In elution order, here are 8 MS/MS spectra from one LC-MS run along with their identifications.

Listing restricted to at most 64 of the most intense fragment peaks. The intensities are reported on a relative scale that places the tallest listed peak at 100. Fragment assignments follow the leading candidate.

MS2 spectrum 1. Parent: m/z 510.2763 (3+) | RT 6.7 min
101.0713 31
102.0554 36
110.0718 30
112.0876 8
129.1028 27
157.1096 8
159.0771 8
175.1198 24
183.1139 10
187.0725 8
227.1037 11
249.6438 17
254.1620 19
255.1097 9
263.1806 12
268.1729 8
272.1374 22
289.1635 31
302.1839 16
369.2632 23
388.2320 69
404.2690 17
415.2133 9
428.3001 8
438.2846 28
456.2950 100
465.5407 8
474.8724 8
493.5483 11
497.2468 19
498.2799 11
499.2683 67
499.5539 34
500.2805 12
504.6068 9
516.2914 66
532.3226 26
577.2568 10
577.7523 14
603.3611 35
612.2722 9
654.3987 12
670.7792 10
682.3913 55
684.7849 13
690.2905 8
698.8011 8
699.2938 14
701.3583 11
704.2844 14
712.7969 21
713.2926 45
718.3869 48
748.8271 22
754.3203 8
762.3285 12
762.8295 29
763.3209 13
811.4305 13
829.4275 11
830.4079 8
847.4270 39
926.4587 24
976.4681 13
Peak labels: 101.07 is Q immonium | 102.06 is E immonium | 112.09 is R-17 immonium | 129.10 is y1-18 | 268.17 is b5-18(2+) | 302.18 is y5(2+) | 369.26 is b3 | 404.27 is y3 | 415.21 is y7-18(2+) | 428.30 is a4 | 438.28 is b4-18 | 456.30 is b4 | 504.61 is precursor-17(3+) | 532.32 is y4 | 603.36 is y5 | 654.40 is a6 | 682.39 is b6 | 701.36 is y6-17 | 718.39 is y6 | 811.43 is b7 | 829.43 is y7-18 | 830.41 is y7-17 | 847.43 is y7 | 926.46 is b8 | 976.47 is y8
Proposed peptide: RVISPEEDAQTRK (firm)
Cleavages seen: 8 of 12; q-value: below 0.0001; Species: Saccharomyces cerevisiae

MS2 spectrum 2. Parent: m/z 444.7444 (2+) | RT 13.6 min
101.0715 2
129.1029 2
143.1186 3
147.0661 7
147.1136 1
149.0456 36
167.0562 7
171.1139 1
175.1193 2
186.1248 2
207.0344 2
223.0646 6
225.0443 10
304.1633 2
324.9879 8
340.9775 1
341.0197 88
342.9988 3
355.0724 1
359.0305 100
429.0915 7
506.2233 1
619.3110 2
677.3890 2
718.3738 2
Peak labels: 143.12 is a2 | 171.11 is b2 | 175.12 is y1 | 304.16 is y2 | 506.22 is y4 | 619.31 is y5 | 718.37 is y6
Proposed peptide: AVVISDER (good)
Cleavages seen: 5 of 7; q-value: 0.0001; Species: Saccharomyces cerevisiae

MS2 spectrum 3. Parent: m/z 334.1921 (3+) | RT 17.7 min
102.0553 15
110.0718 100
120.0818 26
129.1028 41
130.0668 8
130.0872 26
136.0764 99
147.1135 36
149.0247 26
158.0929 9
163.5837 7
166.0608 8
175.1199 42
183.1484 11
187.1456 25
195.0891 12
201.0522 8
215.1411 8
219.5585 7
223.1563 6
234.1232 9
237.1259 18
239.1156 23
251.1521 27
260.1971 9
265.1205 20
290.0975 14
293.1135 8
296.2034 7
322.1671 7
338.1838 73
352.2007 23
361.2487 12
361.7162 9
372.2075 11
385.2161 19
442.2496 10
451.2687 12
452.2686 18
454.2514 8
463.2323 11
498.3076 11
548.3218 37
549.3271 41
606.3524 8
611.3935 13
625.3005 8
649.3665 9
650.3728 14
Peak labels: 110.07 is H immonium | 136.08 is Y immonium | 158.09 is y1-17 | 175.12 is y1 | 187.15 is a2 | 215.14 is b2 | 223.16 is int LH-28 | 239.12 is int HT | 251.15 is int LH | 338.18 is y2 | 352.20 is b3 | 451.27 is y3 | 548.32 is y4 | 649.37 is y5
Proposed peptide: TLHTPIYR (firm)
Cleavages seen: 6 of 7; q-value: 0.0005; Species: Saccharomyces cerevisiae

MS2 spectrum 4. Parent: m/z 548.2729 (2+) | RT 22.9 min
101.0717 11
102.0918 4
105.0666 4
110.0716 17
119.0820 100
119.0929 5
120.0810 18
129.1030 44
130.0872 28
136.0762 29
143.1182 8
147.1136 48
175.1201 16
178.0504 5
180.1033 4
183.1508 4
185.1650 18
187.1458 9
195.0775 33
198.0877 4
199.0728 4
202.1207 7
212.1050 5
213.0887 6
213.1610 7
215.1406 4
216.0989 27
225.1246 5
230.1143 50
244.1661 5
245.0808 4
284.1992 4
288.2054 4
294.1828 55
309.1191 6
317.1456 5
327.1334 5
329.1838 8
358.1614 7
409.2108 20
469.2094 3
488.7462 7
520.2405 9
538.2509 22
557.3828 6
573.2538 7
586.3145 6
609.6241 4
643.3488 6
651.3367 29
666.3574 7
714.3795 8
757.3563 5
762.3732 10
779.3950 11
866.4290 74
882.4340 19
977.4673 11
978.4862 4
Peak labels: 101.07 is Q immonium | 120.08 is F immonium | 129.10 is y1-18 | 130.09 is y1-17 | 147.11 is y1 | 198.09 is int QS-18 | 202.12 is a2 | 212.11 is b2-18 | 213.09 is b2-17 | 216.10 is int QS | 230.11 is b2 | 294.18 is y2 | 317.15 is b3 | 329.18 is int SQI | 358.16 is int IED | 409.21 is y3 | 488.75 is y8-18(2+) | 520.24 is y4-18 | 538.25 is y4 | 651.34 is y5 | 762.37 is y6-17 | 779.40 is y6 | 866.43 is y7 | 977.47 is y8-17
Proposed peptide: TQSQIEDFK (firm)
Cleavages seen: 7 of 8; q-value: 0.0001; Species: Saccharomyces cerevisiae

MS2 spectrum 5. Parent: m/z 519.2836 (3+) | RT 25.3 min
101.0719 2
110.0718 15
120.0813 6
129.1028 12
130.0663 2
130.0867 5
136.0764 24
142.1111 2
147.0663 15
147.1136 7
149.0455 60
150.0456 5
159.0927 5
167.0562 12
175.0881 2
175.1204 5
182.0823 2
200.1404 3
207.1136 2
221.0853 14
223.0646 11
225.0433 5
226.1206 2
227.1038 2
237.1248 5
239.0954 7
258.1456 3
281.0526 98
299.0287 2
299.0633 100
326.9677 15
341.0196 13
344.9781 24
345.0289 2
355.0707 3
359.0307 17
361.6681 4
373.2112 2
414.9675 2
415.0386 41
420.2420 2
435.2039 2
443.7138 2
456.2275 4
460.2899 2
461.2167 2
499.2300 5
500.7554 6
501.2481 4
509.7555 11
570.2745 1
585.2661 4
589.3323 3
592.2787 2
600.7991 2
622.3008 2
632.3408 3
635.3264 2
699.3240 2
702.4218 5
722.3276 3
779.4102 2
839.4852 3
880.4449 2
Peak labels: 110.07 is H immonium | 175.12 is y1 | 226.12 is b2-17 | 420.24 is y7(2+) | 460.29 is y4 | 589.33 is y5 | 600.80 is y10(2+) | 702.42 is y6 | 839.49 is y7
Proposed peptide: KNIDM[Oxidation]VHLESVVR (good)
Cleavages seen: 6 of 12; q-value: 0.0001; Species: Saccharomyces cerevisiae

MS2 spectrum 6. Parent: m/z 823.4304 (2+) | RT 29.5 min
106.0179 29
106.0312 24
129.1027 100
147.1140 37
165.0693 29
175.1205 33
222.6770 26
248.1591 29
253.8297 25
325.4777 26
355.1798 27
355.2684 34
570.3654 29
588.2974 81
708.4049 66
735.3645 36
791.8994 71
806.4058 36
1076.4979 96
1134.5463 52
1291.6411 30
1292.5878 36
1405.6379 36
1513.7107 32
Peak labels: 129.10 is y1-18 | 147.11 is y1 | 248.16 is y2 | 355.27 is b3 | 570.37 is b5 | 588.30 is y6 | 735.36 is y7 | 1076.50 is y10
Proposed peptide: KLITNPDEFPDGATK (good)
Cleavages seen: 6 of 14; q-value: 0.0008; Species: Saccharomyces cerevisiae

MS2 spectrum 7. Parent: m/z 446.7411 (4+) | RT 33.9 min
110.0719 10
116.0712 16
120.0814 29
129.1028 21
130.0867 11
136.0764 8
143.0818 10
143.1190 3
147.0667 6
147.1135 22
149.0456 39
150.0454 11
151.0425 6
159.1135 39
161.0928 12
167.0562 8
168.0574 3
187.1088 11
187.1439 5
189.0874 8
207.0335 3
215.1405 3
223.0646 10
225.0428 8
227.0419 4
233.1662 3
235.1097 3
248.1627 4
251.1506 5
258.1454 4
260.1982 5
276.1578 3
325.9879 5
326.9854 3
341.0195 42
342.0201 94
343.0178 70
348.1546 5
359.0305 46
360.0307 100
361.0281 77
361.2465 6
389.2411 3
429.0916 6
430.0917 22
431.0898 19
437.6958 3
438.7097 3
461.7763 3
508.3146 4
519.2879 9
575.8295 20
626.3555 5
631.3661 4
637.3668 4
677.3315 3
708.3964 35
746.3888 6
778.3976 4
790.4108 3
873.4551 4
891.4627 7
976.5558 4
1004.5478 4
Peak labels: 110.07 is H immonium | 120.08 is F immonium | 129.10 is y1-18 | 130.09 is y1-17 | 147.11 is y1 | 251.15 is b2 | 258.15 is y2-18 | 276.16 is y2 | 389.24 is y3 | 637.37 is y5 | 746.39 is b14-17(2+)
Proposed peptide: LHSNVTAHSLSFTLEK (good)
Cleavages seen: 5 of 15; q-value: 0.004; Species: Saccharomyces cerevisiae

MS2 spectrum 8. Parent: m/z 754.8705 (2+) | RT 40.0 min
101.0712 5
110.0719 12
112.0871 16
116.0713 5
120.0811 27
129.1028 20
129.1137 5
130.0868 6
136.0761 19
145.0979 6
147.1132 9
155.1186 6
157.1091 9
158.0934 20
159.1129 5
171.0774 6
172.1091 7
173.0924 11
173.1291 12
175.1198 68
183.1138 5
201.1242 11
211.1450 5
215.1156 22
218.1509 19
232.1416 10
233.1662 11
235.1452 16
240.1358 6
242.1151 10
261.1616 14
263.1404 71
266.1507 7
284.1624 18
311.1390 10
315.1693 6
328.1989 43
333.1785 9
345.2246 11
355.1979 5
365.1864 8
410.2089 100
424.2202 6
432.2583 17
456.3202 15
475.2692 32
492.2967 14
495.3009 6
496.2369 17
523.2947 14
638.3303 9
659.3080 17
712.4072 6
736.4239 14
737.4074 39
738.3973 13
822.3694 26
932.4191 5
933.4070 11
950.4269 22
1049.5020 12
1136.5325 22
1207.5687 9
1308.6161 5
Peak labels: 101.07 is Q immonium | 129.10 is y1-18 | 130.09 is y1-17 | 136.08 is Y immonium | 147.11 is y1 | 173.13 is a2 | 183.11 is b2-18 | 201.12 is b2 | 218.15 is y2 | 284.16 is b3-18 | 315.17 is y3-18 | 333.18 is y3 | 355.20 is b4-18 | 496.24 is y4 | 659.31 is y5 | 822.37 is y6 | 932.42 is y7-18 | 933.41 is y7-17 | 950.43 is y7 | 1049.50 is y8 | 1136.53 is y9 | 1207.57 is y10 | 1308.62 is y11
Proposed peptide: LSTASVQYYYDAK (firm)
Cleavages seen: 11 of 12; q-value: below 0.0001; Species: Saccharomyces cerevisiae

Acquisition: Source organism: Saccharomyces cerevisiae. Sample conditions: material: mitochondria; genotype: fmp40 deletion; method: Orbitrap Exploris 480, DDA positive mode. The digesting enzyme was trypsin. Fragmentation by HCD.